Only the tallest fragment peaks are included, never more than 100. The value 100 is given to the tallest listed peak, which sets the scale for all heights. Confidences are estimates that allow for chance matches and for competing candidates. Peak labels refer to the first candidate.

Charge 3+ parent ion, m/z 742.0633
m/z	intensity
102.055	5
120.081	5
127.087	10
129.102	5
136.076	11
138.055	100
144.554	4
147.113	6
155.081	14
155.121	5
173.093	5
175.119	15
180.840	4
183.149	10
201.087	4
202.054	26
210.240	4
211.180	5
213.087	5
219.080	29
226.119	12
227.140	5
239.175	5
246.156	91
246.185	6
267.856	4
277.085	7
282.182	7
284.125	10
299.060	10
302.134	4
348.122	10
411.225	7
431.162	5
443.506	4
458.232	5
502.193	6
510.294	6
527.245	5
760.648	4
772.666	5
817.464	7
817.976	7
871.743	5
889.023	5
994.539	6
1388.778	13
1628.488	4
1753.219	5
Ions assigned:
175.119	y1+
246.156	y2+
458.232	y4+
817.464	y15++
219.080	b2+
348.122	b3+
994.539	y9-NH3+
155.081	b2-CH4SO+
284.125	b3-CH4SO+
431.162	b4-H2O+
502.193	b5-H2O+
527.245	b6-CH4SO+
282.182	internal APL
302.134	internal ETA
411.225	internal PLAE
510.294	internal PLAEV
102.055	immonium E
Proposed sequence: AM[Oxidation]ETAAPLAEVLGLQVRPDAR
ID confidence: 90%
Other possibilities: none found
Theoretical neutral mass: 2223.1682 Da | Bond coverage: 6 of 20 | Source protein: Histidine phosphatase family protein (pgam2, Q0KEC8) | Location: 70-90 | Taxon: Cupriavidus necator | Measured neutral mass: 2223.168 Da

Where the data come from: The sample material stems from Cupriavidus necator H16. Biotinylated promoter DNA on streptavidin magnetic beads pulled down proteins from French-press lysates. Eluates were separated by SDS-PAGE, then in-gel reduced, alkylated and trypsin-digested, and desalted on C18 StageTips. Analysis used a 50 cm C18 nanoLC column on a Q Exactive HF, DDA top10 HCD. Recorded for this sample: strain: Re2058/pCB113 (derived from H16); material: promoter pull-down eluate from crude protein extract; medium: mineral salts medium with canola oil and urea; treatment: promoter DNA pull-down. Proteins were proteolysed with trypsin. Recorded on Q Exactive HF. Note that fragments of known charge are reported as if singly charged.